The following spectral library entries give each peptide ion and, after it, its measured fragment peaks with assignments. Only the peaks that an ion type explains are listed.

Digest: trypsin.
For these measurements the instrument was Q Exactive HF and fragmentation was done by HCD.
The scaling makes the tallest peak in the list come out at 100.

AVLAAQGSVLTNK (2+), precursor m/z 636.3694
1101.627|34 [y11] 988.543|77 [y10] 971.520|5 [y10-NH3] 917.505|95 [y9]
900.476|8 [y9-NH3] 846.468|48 [y8] 829.442|27 [y8-NH3] 718.409|83 [y7]
661.386|14 [y6] 574.356|12 [y5] 551.317|9 [y11++] 475.287|35 [y4]
459.261|8 [y9++] 426.270|19 [b5] 423.736|5 [y8++] 398.277|9 [a5]
362.204|35 [y3] 355.235|44 [b4] 329.184|8 [LTN internal] 327.241|8 [a4]
284.197|100 [b3] 261.155|23 [y2] 256.166|14 [LAA internal] 215.139|9 [LT internal]
200.104|9 [AQ internal] 197.129|5 [LT-H2O internal] 185.129|33 [LA internal] 171.113|94 [b2]
157.134|17 [LA-CO internal] 147.113|12 [y1] 143.118|67 [a2] 129.102|20 [y1-H2O]
101.072|11 [immonium Q]
Certainty: 0.99

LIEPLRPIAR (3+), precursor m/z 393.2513
532.834|50 [y9++] 476.290|100 [y8++] 467.286|13 [y8-H2O++] 456.293|27 [y4]
411.768|85 [y7++] 403.253|9 [y7-NH3++] 227.175|12 [b2] 199.181|90 [a2]
175.119|35 [y1]
Certainty: 0.99